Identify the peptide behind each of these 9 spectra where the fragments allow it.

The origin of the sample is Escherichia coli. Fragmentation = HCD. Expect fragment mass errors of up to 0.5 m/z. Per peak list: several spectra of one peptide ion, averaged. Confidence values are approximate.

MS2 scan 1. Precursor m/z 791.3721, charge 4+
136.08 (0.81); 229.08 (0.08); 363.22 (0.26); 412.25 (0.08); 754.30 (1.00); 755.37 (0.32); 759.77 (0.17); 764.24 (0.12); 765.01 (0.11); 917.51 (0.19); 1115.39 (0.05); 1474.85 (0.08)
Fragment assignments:
y6	754.30
Imm-Y	136.08
y6 13C	755.37
y3	363.22
y7	917.51
y12++	764.24
y24++	1474.85
b4-H2O	412.25
b19-NH3++	1115.39
ID: LTNTDLSFGPFKEWYFANNYIYDMGR (confidence 0.60)

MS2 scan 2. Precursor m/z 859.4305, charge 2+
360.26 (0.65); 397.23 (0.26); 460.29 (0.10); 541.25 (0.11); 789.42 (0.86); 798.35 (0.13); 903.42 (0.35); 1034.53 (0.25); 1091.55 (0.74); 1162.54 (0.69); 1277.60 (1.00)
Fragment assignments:
y7	789.42
y3	360.26
b8-H2O	798.35
ID: QSLIDAGMLVTNDQGR (confidence 0.60)

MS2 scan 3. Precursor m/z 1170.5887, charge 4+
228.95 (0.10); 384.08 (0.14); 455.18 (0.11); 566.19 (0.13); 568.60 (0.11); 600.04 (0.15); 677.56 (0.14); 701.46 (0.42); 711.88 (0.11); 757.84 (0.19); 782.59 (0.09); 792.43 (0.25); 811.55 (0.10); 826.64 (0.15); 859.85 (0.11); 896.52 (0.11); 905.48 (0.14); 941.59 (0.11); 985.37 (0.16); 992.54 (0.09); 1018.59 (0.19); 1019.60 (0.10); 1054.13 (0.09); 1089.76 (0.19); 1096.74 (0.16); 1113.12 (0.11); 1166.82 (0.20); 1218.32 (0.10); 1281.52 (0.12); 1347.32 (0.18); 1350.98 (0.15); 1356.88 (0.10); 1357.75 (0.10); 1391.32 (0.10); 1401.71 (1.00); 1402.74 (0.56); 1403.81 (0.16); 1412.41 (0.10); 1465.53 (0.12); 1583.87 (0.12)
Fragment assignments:
y13	1401.71
y13 13C	1402.74
y13++	701.46
y7	792.43
y10	1089.76
y9	1018.59
b25-H2O++	1347.32
y18++	985.37
b11++	600.04
y8	905.48
y9 13C	1019.60
y25++	1356.88
ID: LEVDNADEALKPGMNAWLQLNTASEPMLLIPSQALIDTGSEQR (confidence 0.30) or LEVDNAN(deam)EALKPGMNAWLQLNTASEPMLLIPSQALIDTGSEQR (confidence 0.10) or LEVDN(deam)ANEALKPGMNAWLQLNTASEPMLLIPSQALIDTGSEQR (confidence 0.10) or LEVDNANEALKPGMN(deam)AWLQLNTASEPMLLIPSQALIDTGSEQR (confidence 0.05)

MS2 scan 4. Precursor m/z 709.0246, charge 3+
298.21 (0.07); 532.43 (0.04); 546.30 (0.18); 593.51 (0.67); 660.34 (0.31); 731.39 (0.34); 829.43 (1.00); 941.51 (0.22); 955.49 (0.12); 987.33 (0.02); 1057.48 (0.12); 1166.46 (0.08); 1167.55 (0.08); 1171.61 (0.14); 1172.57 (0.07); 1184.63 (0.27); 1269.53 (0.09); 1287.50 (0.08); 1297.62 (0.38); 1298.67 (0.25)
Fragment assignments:
b12	1297.62
y6	731.39
y5	660.34
b11	1184.63
b12 13C	1298.67
y8	941.51
b5	546.30
y10	1171.61
y11-NH3	1269.53
b11-NH3	1167.55
b11-H2O	1166.46
y10 13C	1172.57
b15+++	532.43
ID: KTMGKPPVDDDIPAEEQVR (confidence 0.90)
Molecular formula: C90H149N25O32S

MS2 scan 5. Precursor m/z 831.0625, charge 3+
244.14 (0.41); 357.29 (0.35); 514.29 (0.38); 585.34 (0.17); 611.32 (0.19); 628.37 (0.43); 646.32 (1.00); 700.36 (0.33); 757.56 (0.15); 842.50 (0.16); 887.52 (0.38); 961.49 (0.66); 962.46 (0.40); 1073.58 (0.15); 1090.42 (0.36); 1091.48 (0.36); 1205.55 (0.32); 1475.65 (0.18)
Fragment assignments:
y5 or b7	646.32
y8	961.49
b7-H2O or y5-H2O	628.37
y8 13C	962.46
y4-H2O	514.29
b9	887.52
y9	1090.42
y6-NH3	700.36
y13	1475.65
ID: ATSSDLAQIESALNEMIANNQDR (confidence 0.60)

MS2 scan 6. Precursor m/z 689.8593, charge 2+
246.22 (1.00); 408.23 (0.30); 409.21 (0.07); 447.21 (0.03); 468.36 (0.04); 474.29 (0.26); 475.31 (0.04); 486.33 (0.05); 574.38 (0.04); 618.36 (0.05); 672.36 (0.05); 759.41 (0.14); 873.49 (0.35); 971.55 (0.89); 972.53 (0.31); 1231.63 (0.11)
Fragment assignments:
y2	246.22
y9	971.55
y9 13C	972.53
b3	408.23
y4	474.29
y11	1231.63
b3 13C	409.21
y9++	486.33
y4 13C	475.31
ID: FPYVNANVIDAR (confidence 0.90)
Molecular formula: C63H95N17O18

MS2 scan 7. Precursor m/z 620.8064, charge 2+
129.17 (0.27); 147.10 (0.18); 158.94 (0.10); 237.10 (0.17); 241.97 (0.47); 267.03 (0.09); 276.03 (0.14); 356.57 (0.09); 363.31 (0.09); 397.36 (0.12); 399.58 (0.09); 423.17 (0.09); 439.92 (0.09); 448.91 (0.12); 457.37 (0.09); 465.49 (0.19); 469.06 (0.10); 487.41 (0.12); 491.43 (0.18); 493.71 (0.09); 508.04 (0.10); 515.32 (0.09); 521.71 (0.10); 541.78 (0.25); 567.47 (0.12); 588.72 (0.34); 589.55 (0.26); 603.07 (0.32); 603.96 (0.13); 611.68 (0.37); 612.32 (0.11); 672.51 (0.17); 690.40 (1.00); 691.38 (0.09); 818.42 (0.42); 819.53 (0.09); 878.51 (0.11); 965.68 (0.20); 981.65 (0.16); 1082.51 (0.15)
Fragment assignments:
y6	690.40
b3-H2O	241.97
y7	818.42
p-H2O++	611.68
y1-H2O	129.17
y9++	541.78
b9	965.68
y1	147.10
y8++	491.43
y8	981.65
y9	1082.51
y2	276.03
b8	878.51
b2	158.94
b8++	439.92
y7 13C	819.53
y3	363.31
b4	423.17
y6 13C	691.38
ID: GTTYKPTESEK (confidence 0.99)
Molecular formula: C53H85N13O21

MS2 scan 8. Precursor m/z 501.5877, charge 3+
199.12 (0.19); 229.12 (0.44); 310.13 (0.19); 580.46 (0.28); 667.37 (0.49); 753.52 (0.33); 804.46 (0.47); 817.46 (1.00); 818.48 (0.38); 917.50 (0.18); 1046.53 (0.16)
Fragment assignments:
y6	667.37
y7	804.46
b2	229.12
y10++	580.46
y2	310.13
y8	917.50
y9	1046.53
ID: DIDIELHTAGQYK (confidence 0.99)
Molecular formula: C66H103N17O23

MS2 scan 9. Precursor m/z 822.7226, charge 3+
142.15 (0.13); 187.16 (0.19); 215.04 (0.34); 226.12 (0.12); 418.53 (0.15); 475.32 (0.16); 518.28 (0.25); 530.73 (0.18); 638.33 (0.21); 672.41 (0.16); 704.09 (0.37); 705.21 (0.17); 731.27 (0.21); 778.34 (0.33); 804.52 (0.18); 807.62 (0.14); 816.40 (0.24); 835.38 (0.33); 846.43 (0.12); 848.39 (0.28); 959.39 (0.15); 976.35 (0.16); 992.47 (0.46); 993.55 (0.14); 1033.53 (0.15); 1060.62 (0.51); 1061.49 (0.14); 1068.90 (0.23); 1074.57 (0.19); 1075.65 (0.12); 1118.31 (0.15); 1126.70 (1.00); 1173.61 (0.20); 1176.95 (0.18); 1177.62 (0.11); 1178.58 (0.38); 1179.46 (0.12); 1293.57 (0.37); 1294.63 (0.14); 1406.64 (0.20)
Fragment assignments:
y21++	1126.70
b9	1060.62
y10	992.47
y12	1178.58
y13	1293.57
y14++	704.09
b2	215.04
b7	835.38
y8	848.39
y5	518.28
y16++	816.40
y20++	1068.90
y13-H2O++	638.33
b10	1173.61
y14	1406.64
a2	187.16
y22++	1176.95
b9++	530.73
b6	672.41
y18++	976.35
y19++	1033.53
b7++	418.53
y13 13C	1294.63
b9 13C	1061.49
y10 13C	993.55
y12 13C	1179.46
ID: LTDADRYPQLN(deam)GEGSGSWSGNLK (confidence 0.99)
Molecular formula: C105H160N30O39